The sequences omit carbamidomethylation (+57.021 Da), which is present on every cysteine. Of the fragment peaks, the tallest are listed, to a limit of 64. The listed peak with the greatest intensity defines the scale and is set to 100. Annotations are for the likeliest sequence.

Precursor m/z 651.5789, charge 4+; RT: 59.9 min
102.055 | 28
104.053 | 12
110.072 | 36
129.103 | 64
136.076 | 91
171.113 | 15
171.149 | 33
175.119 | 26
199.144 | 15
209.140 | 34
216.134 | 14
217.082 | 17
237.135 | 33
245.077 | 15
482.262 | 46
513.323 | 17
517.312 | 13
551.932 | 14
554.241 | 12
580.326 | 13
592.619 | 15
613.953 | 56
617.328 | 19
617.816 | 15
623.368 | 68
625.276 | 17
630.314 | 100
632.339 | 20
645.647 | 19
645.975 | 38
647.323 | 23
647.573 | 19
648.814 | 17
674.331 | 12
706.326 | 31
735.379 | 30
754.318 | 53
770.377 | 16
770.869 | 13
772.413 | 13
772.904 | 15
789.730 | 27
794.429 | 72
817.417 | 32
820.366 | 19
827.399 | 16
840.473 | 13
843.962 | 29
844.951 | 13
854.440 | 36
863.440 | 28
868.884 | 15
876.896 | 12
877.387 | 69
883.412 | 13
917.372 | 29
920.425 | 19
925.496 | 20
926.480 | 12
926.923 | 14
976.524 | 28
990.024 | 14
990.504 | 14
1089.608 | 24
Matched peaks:
175.119: y1
517.312: y4
632.339: y5
817.417: y7
794.429: y14++
843.962: y15++
925.496: y16++
617.328: y16+++
990.024: y17++
789.730: y21+++
237.135: b2
554.241: b5
625.276: b6
754.318: b7
917.372: b8
209.140: a2
647.323: precursor-NH3++++
102.055: E immonium
104.053: M immonium
110.072: H immonium
136.076: Y immonium
647.573: precursor-NH3++++ isotope
Assignment: HVADMAEYVGQKTKEVGQDIQTR
Probability: 90%
Modifications: none | Share of listed intensity explained: 38% | Bonds covered: 10 of 22 | Observed mass: 2602.286 Da | Residues the ladder does not order: H1-V2, A3-M5, G10-V16, G17-Q18, I20-T22

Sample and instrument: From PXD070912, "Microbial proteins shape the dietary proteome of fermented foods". Recorded for this sample: material: tempeh; extract: SDS lysate, S-Trap tryptic peptides. Enzyme used for proteolysis: trypsin. Mass spectrometer: Orbitrap Exploris 480. Fragmentation method: HCD.